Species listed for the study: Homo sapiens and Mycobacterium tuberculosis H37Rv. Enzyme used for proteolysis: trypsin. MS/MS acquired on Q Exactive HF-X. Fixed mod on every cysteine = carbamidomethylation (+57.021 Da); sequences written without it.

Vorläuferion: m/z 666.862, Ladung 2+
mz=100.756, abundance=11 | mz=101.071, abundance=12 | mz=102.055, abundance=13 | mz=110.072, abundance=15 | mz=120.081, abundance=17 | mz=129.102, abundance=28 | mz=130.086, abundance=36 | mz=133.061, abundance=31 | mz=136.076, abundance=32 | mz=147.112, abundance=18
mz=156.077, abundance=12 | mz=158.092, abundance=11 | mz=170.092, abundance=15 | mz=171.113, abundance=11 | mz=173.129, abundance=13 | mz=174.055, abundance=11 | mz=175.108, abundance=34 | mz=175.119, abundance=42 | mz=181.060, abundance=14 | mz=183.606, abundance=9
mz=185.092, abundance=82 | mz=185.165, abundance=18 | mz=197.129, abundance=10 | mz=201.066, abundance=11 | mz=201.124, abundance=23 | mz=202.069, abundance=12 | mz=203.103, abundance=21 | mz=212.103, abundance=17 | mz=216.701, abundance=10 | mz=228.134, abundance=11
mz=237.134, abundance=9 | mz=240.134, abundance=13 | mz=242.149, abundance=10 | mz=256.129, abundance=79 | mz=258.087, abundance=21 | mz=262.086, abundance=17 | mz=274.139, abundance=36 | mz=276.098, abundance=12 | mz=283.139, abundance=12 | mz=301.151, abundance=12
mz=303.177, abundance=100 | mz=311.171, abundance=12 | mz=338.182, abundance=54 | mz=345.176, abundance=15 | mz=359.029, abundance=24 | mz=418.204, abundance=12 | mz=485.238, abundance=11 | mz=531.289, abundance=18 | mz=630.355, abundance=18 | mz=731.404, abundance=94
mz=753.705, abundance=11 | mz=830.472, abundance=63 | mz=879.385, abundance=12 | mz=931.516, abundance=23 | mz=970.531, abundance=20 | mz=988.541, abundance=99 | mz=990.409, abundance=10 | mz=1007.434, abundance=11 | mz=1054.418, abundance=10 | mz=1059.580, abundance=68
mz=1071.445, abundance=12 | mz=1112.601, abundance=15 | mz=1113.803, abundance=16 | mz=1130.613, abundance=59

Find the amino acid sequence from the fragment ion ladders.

A precursor at m/z 666.862 with charge 2+ means a neutral mass of 1331.709 Da.

y series, read from the C-terminus, beginning at water plus a proton (19.018):
y1 175.119: +156.101 = R
y2 303.177: +128.058 = Q
y3 418.204: +115.027 = D
y4 531.289: +113.085 = L/I
y5 630.355: +99.066 = V
y6 731.404: +101.049 = T
y7 830.472: +99.068 = V
y8 931.516: +101.044 = T
y9 988.541: +57.025 = G
y10 1059.580: +71.039 = A
y11 1130.613: +71.033 = A
Last y -> MH+ (whole peptide): 202.10 = maybe T + T

Start at 1.007 (a proton) and follow the b series from the N-terminus:
b2 203.103: +202.096 = maybe A + M, or T + T; order not shown
b3 274.139: +71.036 = A
b4 345.176: +71.037 = A

These steps get as far as <202.096>AAGTVTVLDQR, leaving the gaps open. Each L may be isoleucine.

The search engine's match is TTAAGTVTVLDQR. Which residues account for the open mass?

202.096 = TT (calculated 202.095)
Total: 1331.704 Da calculated, 1331.709 Da from the precursor.

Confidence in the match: firm
Fragment annotation: 101.071 (imm Q), 158.092 (y1-NH3), 173.129 (int(TV-CO)), 175.108 (a2), 175.119 (y1), 185.092 (b2-H2O), 201.124 (int(TV)), 203.103 (b2), 256.129 (b3-H2O), 274.139 (b3), 301.151 (int(TAAG)), 303.177 (y2), 345.176 (b4), 418.204 (y3), 485.238 (b6-H2O), 531.289 (y4), 630.355 (y5), 731.404 (y6), 830.472 (y7), 931.516 (y8), 970.531 (y9-H2O), 988.541 (y9), 1059.580 (y10), 1112.601 (y11-H2O), 1130.613 (y11)